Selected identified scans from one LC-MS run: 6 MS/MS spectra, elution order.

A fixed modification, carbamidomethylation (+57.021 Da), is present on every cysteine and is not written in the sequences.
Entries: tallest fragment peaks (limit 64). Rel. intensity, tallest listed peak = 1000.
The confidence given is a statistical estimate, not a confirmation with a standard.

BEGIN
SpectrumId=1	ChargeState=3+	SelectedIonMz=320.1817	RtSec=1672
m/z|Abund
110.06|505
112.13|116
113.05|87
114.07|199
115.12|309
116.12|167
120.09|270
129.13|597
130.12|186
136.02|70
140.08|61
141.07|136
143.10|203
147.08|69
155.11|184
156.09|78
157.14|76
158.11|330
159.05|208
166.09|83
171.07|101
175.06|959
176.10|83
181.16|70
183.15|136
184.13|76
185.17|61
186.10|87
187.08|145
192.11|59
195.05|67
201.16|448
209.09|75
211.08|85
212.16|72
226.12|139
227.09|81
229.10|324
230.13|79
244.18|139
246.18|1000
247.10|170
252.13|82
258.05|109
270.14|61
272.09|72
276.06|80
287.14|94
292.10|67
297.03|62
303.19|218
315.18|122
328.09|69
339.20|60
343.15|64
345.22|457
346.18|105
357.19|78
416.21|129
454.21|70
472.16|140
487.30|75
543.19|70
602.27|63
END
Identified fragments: y1 +R = 175.06; y2 +A = 246.18; y3 +V = 345.22; y4 +A = 416.21; y5 +A = 487.30; y6 +D = 602.27; b2 +DL = 229.10; b4 +KD = 472.16; b5 +A = 543.19; b5++ = 272.09; b2-H2O = 211.08; b3-H2O = 339.20; b4-H2O = 454.21; a2 = 201.16; y5++ or y7+++ = 244.18
Sequences that fit:
  DLKDAAVAR (prob. 99%)
Matched intensity: 38%
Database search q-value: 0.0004
Protein: Protein YhfA (yhfA, P0ADX3)
Location: 95-103
Observed mass: 957.523 Da

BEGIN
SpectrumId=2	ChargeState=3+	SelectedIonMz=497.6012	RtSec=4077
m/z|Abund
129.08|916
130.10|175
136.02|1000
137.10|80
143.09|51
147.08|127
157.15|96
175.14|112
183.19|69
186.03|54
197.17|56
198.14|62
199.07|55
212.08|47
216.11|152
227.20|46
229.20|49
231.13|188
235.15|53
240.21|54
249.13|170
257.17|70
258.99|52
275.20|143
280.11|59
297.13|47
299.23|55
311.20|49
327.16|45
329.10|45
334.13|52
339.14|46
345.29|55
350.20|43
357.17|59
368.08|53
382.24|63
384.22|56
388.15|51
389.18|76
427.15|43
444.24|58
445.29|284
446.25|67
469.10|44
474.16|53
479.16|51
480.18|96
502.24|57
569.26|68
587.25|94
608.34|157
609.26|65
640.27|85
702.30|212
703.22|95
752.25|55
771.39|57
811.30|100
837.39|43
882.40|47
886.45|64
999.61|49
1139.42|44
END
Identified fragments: y1 +K = 147.08; y2 +K = 275.20; y3 +L = 388.15; y4 +G = 445.29; y5 +Y = 608.34; y6 +Y = 771.39; y7 +D = 886.45; y8 +L = 999.61; y1-H2O = 129.08; y2-H2O = 257.17; b2-H2O = 258.99; b4-H2O = 474.16; b5-H2O = 587.25; b6-H2O = 702.30; a2 = 249.13; imm(Y) = 136.02; y4 iso1 = 446.25; y5 iso1 = 609.26; b6-H2O iso1 = 703.22
Sequences that fit:
  EFSKLDYYGLKK (prob. 99%)
Matched intensity: 55%
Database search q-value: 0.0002
Protein: Catalase-peroxidase 1 (katG1, Q7A978)
Location: 65-76
Observed mass: 1489.782 Da

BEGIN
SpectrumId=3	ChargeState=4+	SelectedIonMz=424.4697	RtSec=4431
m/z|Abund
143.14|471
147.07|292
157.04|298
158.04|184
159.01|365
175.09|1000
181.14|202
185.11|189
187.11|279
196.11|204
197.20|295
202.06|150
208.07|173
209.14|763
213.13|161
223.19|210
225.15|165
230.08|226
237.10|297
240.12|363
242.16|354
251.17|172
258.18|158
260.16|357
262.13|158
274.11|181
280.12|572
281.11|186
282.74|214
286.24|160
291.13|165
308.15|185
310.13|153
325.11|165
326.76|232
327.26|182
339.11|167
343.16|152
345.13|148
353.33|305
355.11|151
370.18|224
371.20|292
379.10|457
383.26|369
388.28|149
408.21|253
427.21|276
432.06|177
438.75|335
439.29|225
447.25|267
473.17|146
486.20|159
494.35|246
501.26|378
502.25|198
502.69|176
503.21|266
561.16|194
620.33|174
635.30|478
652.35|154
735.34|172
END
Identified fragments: y1 +R = 175.09; y5 = 652.35; y6++ +I = 383.26; y7++ +Q = 447.25; y9+++ +LQ = 379.10; b4 = 432.06; b5 +E = 561.16; b2-H2O = 185.11
Sequences that fit:
  SDNDELQQIAHLRR (prob. 99%)
Matched intensity: 17%
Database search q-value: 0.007
Protein: Pyridoxine/pyridoxamine 5'-phosphate oxidase (pdxH, Q8X647)
Location: 2-15
Observed mass: 1693.850 Da

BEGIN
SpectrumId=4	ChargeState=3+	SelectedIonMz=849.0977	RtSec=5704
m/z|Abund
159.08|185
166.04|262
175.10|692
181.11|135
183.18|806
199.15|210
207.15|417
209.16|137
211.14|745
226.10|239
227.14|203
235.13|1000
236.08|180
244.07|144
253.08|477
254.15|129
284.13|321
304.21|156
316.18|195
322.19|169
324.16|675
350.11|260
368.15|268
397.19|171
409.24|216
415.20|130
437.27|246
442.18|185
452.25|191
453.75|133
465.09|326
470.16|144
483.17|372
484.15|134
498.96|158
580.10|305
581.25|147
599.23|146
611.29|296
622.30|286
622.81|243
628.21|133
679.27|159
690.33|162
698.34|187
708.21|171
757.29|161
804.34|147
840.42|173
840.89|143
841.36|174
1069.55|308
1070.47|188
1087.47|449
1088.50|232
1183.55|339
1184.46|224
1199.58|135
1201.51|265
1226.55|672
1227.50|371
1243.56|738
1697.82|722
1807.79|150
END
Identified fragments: y1 +R = 175.10; y2++ +R = 166.04; y10 = 1243.56; y10++ = 622.30; y11++ +L = 679.27; y14++ +PIL = 840.42; y15 +K = 1807.79; y3-NH3 = 415.20; y10-NH3 = 1226.55; y10-NH3 iso1 = 1227.50
Sequences that fit:
  ASPHDDDKPILLPGEWEVNTRR (prob. 90%)
Matched intensity: 20%
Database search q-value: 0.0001
Observed mass: 2544.271 Da

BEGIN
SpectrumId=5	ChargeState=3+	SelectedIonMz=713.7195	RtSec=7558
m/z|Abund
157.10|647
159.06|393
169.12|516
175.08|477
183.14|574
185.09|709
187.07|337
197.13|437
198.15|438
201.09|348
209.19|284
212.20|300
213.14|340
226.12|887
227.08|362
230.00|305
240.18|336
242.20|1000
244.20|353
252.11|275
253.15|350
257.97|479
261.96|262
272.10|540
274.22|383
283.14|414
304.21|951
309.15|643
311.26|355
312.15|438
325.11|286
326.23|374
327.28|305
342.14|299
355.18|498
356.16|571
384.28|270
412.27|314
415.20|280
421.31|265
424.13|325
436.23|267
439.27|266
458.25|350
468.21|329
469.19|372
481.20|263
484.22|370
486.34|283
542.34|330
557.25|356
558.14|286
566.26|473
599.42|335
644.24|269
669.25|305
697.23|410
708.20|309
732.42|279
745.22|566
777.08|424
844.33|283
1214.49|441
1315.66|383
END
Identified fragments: y1 +R = 175.08; y2 +E = 304.21; y4++ +KD = 274.22; y5 +P = 644.24; y7 +LS = 844.33; y11 = 1214.49; y12 +T = 1315.66; y12+++ = 439.27; b2 +IA = 185.09; a2 or y1-H2O = 157.10; imm(W) = 159.06
Sequences that fit:
  IAIDWPQTSGLILSPKDER (prob. 99%)
Matched intensity: 20%
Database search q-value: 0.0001
Protein: dTDP-4-dehydrorhamnose 3,5-epimerase (rfbC, P37745)
Location: 153-171
Observed mass: 2138.137 Da

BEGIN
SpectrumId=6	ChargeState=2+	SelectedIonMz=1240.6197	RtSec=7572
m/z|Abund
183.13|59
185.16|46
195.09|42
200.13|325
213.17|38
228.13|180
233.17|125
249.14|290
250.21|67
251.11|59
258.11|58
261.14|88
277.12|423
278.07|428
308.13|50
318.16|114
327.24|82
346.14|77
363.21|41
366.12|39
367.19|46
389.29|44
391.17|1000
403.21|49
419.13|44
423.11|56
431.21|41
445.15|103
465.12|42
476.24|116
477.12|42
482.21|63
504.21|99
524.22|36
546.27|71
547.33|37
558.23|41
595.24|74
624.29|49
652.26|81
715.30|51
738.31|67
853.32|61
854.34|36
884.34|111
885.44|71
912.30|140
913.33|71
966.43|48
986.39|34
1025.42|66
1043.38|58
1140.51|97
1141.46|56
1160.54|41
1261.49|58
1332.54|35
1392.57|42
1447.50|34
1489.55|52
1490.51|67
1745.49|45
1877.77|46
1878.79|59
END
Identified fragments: y3 +LEK = 389.29; y6 +YAD = 738.31; y7 +D = 853.32; y8 +I = 966.43; y10 +GH = 1160.54; y11 +T = 1261.49; y12 +A = 1332.54; y13 +D = 1447.50; y17 = 1877.77; b2 +LY = 277.12; b3 +N = 391.17; y2-H2O = 258.11; y5-NH3 = 558.23; y13-H2O++ = 715.30; a2 = 249.14; a3 = 363.21; a4 = 476.24; y4 or b4 = 504.21; y7 iso1 = 854.34; y17 iso1 = 1878.79
Sequences that fit:
  LYNIVPYGIDATGHIDYADLEK (prob. 99%)
Matched intensity: 43%
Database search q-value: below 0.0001
Protein: Serine hydroxymethyltransferase (glyA, Q8XA55)
Location: 139-160
Observed mass: 2479.225 Da

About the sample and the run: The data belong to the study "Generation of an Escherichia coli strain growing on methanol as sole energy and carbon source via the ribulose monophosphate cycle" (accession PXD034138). Taxonomy: Escherichia coli. The study compares the proteome of an ancestral methanol-dependent Escherichia coli strain (BW25113 ΔfrmA ΔtpiA expressing mdh, hps and phi) grown on methanol plus pyruvate with that of an evolved synthetic methylotroph grown on methanol alone. Five biological replicate cultures per strain were harvested at mid-exponential phase and analysed by label-free proteomics. Recorded for this sample: material: cells. Proteins were subjected to digestion with trypsin. Run on Orbitrap Fusion Lumos. Fragment masses are of low resolution, good to about 0.5 m/z.